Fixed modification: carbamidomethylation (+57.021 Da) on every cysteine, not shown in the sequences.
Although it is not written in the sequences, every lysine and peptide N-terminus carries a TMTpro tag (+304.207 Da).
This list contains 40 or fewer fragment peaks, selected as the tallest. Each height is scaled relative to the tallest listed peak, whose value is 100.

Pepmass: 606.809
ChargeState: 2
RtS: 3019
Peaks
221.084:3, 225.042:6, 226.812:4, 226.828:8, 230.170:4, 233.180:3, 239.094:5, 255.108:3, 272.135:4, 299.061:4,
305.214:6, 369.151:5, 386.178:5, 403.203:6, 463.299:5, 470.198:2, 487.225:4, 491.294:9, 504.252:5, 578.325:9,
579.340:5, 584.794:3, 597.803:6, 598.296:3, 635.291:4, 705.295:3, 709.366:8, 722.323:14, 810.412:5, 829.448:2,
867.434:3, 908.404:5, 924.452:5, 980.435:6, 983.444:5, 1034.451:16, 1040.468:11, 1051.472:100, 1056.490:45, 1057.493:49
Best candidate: WSMTGGNR
Probability correct: 99%
Modified residues: only the fixed ones
Elemental formula: C45[13C]7H82N14[15N]2O15S
Monoisotopic mass: 1211.6042 Da
Explained intensity: 26%
Bonds covered: 6 of 7
Precursor neutral mass: 1211.603 Da
Order not shown by the fragments: N7-R8
Interpreted peaks: 272.135: y2-NH3 | 305.214: cleaved tag | 386.178: y4-NH3 | 403.203: y4 | 463.299: a1 | 487.225: y5-NH3 | 491.294: b1 | 504.252: y5 | 578.325: b2 | 597.803: prec-H2O++ | 598.296: prec-NH3++ | 635.291: y6 | 705.295: y7-NH3 | 709.366: b3 | 722.323: y7 | 810.412: b4 | 867.434: b5 | 924.452: b6

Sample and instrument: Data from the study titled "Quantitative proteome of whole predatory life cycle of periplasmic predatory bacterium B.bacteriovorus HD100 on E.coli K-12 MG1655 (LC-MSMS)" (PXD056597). The sample derives from Bdellovibrio bacteriovorus HD100. Conditions of this sample: strain: HD100 and K-12 MG1655; material: cell pellet; genotype: wild type; medium: Ca/HEPES buffer. Proteins were cut into peptides with trypsin. The spectra were recorded on Orbitrap Fusion Lumos.